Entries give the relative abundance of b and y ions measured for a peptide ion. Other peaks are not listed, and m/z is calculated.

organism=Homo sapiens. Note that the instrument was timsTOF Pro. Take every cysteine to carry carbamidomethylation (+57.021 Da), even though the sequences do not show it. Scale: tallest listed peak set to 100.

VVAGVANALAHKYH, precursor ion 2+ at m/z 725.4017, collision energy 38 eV
319.1401;47 (y2), 327.2027;53 (b4), 447.2350;75 (y3), 497.3082;68 (b6), 584.2939;100 (y4), 655.3311;50 (y5)
768.4152;91 (y6), 795.4723;43 (b9), 839.4523;55 (y7), 953.4952;23 (y8), 1024.5323;50 (y9), 1123.6007;29 (y10)
1180.6222;33 (y11), 1251.6593;64 (y12)

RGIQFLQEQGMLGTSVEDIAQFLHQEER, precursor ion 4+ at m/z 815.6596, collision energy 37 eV
304.1616;20 (y2), 358.2161;16 (b6^2+), 433.2041;15 (y3), 455.2725;11 (b4), 486.7667;19 (b8^2+), 550.7960;15 (b9^2+)
561.2627;12 (y4), 579.2885;7 (y9^2+), 579.3067;100 (b10^2+), 602.3409;18 (b5), 693.3441;25 (y11^2+), 698.3217;18 (y5)
715.4250;12 (b6), 757.8654;18 (y12^2+), 807.3995;27 (y13^2+), 811.4057;18 (y6), 843.4835;14 (b7), 850.9156;13 (y14^2+)
901.4394;17 (y15^2+), 929.9501;29 (y16^2+), 958.4741;11 (y7), 972.5261;12 (b8), 986.4922;28 (y17^2+), 1080.5232;23 (y19^2+)
1086.5327;11 (y8), 1087.5492;12 (b20^2+), 1144.5524;19 (y20^2+), 1157.5698;21 (y9), 1157.6062;19 (b10), 1209.0737;30 (y21^2+)
1270.6538;28 (y10), 1288.6467;14 (b11), 1385.6808;10 (y11), 1514.7234;8 (y12)

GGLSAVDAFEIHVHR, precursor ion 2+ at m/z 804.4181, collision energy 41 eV
315.1663;46 (b4), 548.3052;44 (y4), 661.3893;79 (y5), 671.3359;46 (b8), 790.4318;100 (y6), 937.5002;48 (y7)
947.4469;65 (b10), 1008.5374;47 (y8), 1123.5643;57 (y9), 1197.5898;56 (b12), 1222.6327;56 (y10)

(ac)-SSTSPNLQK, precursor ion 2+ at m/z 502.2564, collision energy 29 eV
275.1714;76 (y2), 388.2554;52 (y3), 502.2984;34 (y4), 599.3511;100 (y5), 686.3832;47 (y6), 787.4308;47 (y7)
874.4629;27 (y8)

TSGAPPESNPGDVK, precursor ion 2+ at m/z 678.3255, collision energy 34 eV
515.2824;69 (y5), 640.2937;100 (b7), 727.3257;89 (b8), 845.4000;85 (y8), 942.4527;41 (y9), 1039.5055;52 (y10)
1167.5641;21 (y12)

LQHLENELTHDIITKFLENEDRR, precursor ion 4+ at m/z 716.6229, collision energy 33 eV
331.2201;51 (y2), 379.2088;54 (b3), 492.2929;35 (b4), 608.3094;34 (b10^2+), 621.3355;19 (b5), 654.3387;31 (y10^2+)
665.8229;42 (b11^2+), 689.3325;26 (y5), 710.8808;57 (y11^2+), 735.3784;63 (b6), 767.4229;43 (y12^2+), 818.3751;49 (y6)
824.9363;42 (y13^2+), 829.4308;100 (b14^2+), 893.4658;93 (y14^2+), 893.4783;56 (b15^2+), 931.4592;31 (y7), 943.9896;66 (y15^2+)
1078.5276;21 (y8), 1078.5527;28 (b9), 1243.1377;37 (y20^2+), 1267.1321;59 (b21^2+)

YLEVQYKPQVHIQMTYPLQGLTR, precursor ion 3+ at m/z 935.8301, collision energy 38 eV
406.1973;56 (b3), 505.2657;73 (b4), 633.3243;53 (b5), 693.3643;76 (b11^2+), 749.9062;99 (b12^2+), 779.4139;51 (y13^2+)
784.4676;9 (y7), 796.3876;50 (b6), 879.4558;73 (b14^2+), 892.9774;74 (y15^2+), 941.5038;70 (y16^2+), 1005.5513;74 (y17^2+)
1011.5113;50 (b16^2+), 1048.5786;17 (y9), 1151.1123;96 (y19^2+), 1179.6190;24 (y10), 1200.6465;78 (y20^2+), 1248.6624;51 (b10)
1265.1677;100 (y21^2+), 1265.6617;53 (b21^2+), 1307.6776;58 (y11), 1557.8206;65 (y13)

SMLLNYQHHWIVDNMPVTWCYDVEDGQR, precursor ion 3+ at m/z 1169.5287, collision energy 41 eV
360.1990;100 (y3), 562.7689;71 (b9^2+), 604.2686;62 (y5), 812.8566;53 (y13^2+), 876.4197;39 (b14^2+), 941.9400;43 (b15^2+)
981.4272;66 (y8), 987.4717;24 (b8), 1040.0006;86 (b17^2+)

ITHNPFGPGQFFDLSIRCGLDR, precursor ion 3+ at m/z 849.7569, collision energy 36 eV
352.1979;75 (b3), 460.2514;50 (y4), 466.2408;52 (b4), 545.2953;57 (y9^2+), 672.3302;81 (b12^2+), 767.3835;62 (b7)
776.3832;49 (y6), 829.9017;90 (b15^2+), 842.4172;81 (y14^2+), 890.9436;75 (y15^2+), 1041.5149;100 (y18^2+), 1044.5096;18 (b18^2+)
1049.5164;69 (b10), 1098.5364;64 (y19^2+), 1129.5624;76 (b20^2+)

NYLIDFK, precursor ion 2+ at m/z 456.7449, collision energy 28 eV
391.1976;23 (b3), 504.2816;27 (b4), 522.2922;100 (y4), 619.3086;21 (b5), 635.3763;64 (y5), 798.4396;23 (y6)

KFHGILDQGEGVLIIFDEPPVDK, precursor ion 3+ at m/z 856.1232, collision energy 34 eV
262.1397;94 (y2), 458.2609;23 (y4), 530.2715;8 (y9^2+), 555.3137;76 (y5), 563.2880;51 (b10^2+), 583.3351;4 (b5)
586.8135;46 (y10^2+), 591.7988;39 (b11^2+), 641.3329;58 (b12^2+), 643.3555;79 (y11^2+), 684.3563;46 (y6), 697.8750;100 (b13^2+)
754.4170;42 (b14^2+), 799.3832;44 (y7), 810.9590;34 (b15^2+), 811.4461;48 (b7), 814.4325;46 (y15^2+), 878.4618;37 (y16^2+)
884.4932;35 (b16^2+), 939.5047;25 (b8), 942.0067;43 (b17^2+), 946.4517;82 (y8), 992.5173;37 (y18^2+), 996.5261;19 (b9)
1049.0593;34 (y19^2+), 1055.0544;24 (b19^2+), 1059.5356;46 (y9), 1125.5687;43 (b10), 1146.0995;9 (y21^2+), 1153.1150;39 (b21^2+)
1172.6198;43 (y10), 1182.5902;30 (b11), 1281.6586;30 (b12), 1285.7039;29 (y11), 1394.7427;11 (b13), 1507.8268;43 (b14)

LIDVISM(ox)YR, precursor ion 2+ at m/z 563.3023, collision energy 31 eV
342.2024;90 (b3), 485.2177;73 (y3), 572.2497;50 (y4), 685.3338;73 (y5), 784.4022;59 (y6), 899.4291;84 (y7)
1012.5132;100 (y8)

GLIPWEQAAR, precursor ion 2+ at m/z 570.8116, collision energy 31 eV
246.1561;51 (y2), 284.1969;67 (b3), 445.2518;60 (y4), 574.2944;47 (y5), 760.3737;38 (y6), 857.4265;100 (y7)